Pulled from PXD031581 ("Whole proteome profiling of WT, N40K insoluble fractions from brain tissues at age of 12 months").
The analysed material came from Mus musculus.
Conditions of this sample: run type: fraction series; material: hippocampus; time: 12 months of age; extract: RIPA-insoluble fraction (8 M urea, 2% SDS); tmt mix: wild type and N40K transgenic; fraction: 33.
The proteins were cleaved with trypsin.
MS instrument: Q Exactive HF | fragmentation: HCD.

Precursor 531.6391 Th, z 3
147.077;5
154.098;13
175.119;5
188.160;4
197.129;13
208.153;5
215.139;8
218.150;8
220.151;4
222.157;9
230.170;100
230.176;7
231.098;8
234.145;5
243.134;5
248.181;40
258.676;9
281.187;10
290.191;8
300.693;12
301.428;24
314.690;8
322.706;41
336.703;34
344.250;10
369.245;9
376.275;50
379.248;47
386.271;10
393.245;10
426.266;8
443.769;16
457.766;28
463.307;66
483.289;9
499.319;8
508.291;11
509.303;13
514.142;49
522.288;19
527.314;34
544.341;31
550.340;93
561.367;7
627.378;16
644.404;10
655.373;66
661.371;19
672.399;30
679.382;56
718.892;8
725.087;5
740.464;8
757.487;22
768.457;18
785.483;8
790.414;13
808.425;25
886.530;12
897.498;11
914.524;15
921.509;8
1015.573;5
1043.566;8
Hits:
1. (tmt)-RGTQLEESSK(tmt) (prob. 0.99)
Mods: a TMT 6/10/11-plex tag on the N-terminus and a TMT 6/10/11-plex tag on K10
Monoisotopic mass: 1591.8935 Da
Error: +1.2 ppm
Bond coverage: 8 of 9
Protein: Ras association (RalGDS/AF-6) and pleckstrin homology domains 1 (Raph1, F2Z3U3)
Residues: 584-593
Measured neutral mass: 1591.895 Da
Order taken from the database: G2-T3
Fragment matches: 376.275: y1, 463.307: y2, 550.340: y3, 679.382: y4, 808.425: y5, 921.509: y6, 386.271: b1, 544.341: b3, 672.399: b4, 336.703: b4^2, 785.483: b5, 393.245: b5^2, 914.524: b6, 457.766: b6^2, 1043.566: b7, 522.288: b7^2, 661.371: y4-H2O, 790.414: y5-H2O, 426.266: b2-NH3, 527.314: b3-NH3, 655.373: b4-NH3, 768.457: b5-NH3, 897.498: b6-NH3, 644.404: a4, 757.487: a5, 886.530: a6, 1015.573: a7, 215.139: int LE-CO, 243.134: int LE, 230.170: cleaved tag